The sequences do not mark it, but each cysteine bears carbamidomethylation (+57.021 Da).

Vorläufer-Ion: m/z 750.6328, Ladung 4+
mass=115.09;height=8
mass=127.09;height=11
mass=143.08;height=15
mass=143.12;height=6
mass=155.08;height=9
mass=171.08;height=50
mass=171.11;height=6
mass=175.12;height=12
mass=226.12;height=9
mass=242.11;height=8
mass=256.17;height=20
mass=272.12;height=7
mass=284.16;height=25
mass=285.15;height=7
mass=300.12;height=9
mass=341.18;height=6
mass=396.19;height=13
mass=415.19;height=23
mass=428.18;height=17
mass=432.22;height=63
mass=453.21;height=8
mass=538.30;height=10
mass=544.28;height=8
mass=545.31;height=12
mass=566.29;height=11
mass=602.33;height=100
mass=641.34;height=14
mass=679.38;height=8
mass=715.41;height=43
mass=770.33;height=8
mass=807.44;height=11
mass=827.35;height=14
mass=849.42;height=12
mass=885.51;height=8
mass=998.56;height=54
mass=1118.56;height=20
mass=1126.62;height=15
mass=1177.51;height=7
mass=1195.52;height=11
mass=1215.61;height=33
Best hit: GPSGEP(+15.99)GTAGPP(+15.99)GTP(+15.99)GPQGLLGAP(+15.99)GILGLP(+15.99)GSR
Probability correct: 0.35
Other candidates: none found
Precursor neutral mass: 2998.502 Da
Assigned peaks: a2 127.09 | int P(+15.99)G-CO 143.08 | int GL-CO 143.12 | b2 155.08 | int P(+15.99)G 171.08 | int GL 171.11 | y1 175.12 | int PQ 226.12 | b3 242.11 | int P(+15.99)GT 272.12 | int P(+15.99)GI 284.16 | int GEP(+15.99) 300.12 | int GLP(+15.99)G 341.18 | int P(+15.99)GPQ 396.19 | y4-NH3 415.19 | b5 428.18 | y4 432.22 | int P(+15.99)GPQG 453.21 | y5 545.31 | int P(+15.99)GPQGL 566.29 | y6 602.33 | y7 715.41 | b9 770.33 | b10 827.35 | y9 885.51 | y10 998.56 | y12 1126.62 | b14-H2O 1177.51 | b14 1195.52

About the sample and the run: The sample material stems from Equus caballus. Sample details: material: superficial digital flexor tendon fascicles. Proteolysis: trypsin. For these measurements the instrument was Q Exactive.